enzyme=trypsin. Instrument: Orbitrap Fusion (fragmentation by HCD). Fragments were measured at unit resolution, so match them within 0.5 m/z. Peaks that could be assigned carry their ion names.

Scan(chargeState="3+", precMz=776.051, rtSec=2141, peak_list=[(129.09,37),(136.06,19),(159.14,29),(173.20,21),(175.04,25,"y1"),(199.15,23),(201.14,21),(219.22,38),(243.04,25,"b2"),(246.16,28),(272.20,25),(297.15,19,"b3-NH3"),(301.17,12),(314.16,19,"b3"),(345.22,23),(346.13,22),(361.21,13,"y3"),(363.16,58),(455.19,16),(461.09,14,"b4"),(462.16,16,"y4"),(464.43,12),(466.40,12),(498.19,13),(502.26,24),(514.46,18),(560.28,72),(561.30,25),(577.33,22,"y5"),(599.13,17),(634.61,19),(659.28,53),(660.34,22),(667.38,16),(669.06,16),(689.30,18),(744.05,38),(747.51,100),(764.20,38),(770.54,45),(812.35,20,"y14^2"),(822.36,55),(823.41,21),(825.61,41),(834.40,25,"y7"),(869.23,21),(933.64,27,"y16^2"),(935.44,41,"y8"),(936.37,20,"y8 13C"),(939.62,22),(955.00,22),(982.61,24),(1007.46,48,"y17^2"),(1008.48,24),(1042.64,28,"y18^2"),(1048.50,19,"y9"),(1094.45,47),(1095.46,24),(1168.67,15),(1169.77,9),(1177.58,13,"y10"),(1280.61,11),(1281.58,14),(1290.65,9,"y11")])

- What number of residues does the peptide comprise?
  Peptide length = 20 residues.

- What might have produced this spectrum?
  NQAFKNGEFIEITEKDTEGR
Certainty: 0.99

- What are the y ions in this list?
  y1, y3, y4, y5, y7, y8, y9, y10, y11, y14, y16, y17 and y18.